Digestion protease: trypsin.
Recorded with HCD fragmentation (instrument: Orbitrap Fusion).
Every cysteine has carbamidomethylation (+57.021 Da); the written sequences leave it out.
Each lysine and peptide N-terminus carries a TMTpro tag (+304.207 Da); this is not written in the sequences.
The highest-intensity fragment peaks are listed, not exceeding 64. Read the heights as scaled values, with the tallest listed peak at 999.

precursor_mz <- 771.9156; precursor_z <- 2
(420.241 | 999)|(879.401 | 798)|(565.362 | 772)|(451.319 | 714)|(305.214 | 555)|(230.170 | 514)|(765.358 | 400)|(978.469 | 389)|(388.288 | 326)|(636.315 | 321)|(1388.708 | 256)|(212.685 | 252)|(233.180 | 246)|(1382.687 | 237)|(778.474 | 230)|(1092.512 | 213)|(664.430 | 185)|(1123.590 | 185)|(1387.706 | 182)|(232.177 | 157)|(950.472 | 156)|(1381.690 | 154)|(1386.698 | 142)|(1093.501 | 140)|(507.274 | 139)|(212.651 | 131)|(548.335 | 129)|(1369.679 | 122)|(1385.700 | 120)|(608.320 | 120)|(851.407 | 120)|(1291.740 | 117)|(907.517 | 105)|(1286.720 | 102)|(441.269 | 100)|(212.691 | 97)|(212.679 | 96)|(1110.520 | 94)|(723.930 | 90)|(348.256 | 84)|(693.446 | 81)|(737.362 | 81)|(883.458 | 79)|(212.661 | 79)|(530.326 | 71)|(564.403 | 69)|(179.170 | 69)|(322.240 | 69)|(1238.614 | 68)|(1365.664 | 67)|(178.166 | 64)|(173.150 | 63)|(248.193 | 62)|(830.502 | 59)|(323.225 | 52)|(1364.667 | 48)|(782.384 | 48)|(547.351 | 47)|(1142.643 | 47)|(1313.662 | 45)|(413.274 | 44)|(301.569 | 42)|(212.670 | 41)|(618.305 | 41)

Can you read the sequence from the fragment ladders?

The precursor at m/z 771.9156, charge 2+, has a neutral mass of 1541.817 Da.

Stepping through the y ions from the C-terminus, beginning from water plus a proton (19.018):
y1 451.319: +432.301 = K(+304.21)
y2 565.362: +114.043 = N
y3 664.430: +99.068 = V
y4 778.474: +114.044 = N
y5 907.517: +129.043 = E
y7 1123.590: +216.073 = a gap consistent with D + T, or E + S
Between the last y ion and the whole peptide (MH+): 419.23 = D with the terminal +304.21

b series, N-terminal residue first, counted from a proton (1.007):
b1 420.241: +419.234 = D with the terminal +304.21
b2 507.274: +87.033 = S
b3 636.315: +129.041 = E
b4 765.358: +129.043 = E
b5 879.401: +114.043 = N
b6 978.469: +99.068 = V
b7 1092.512: +114.043 = N
Delta mass, final b ion to full peptide (MH+ minus water): 432.30 = K(+304.21)

DSEENVNK is the matched peptide, and its calculated mass is 1541.818 Da.

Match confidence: confident, 99%
Interpreted peaks:
* 420.24 = b1
* 879.40 = b5
* 565.36 = y2
* 451.32 = y1
* 305.21 = tag ion
* 765.36 = b4
* 978.47 = b6
* 636.32 = b3
* 778.47 = y4
* 1092.51 = b7
* 664.43 = y3
* 1123.59 = y7
* 950.47 = a6
* 507.27 = b2
* 548.34 = y2-NH3
* 608.32 = a3
* 851.41 = a5
* 907.52 = y5
* 737.36 = a4
* 547.35 = y2-H2O
* 618.31 = b3-H2O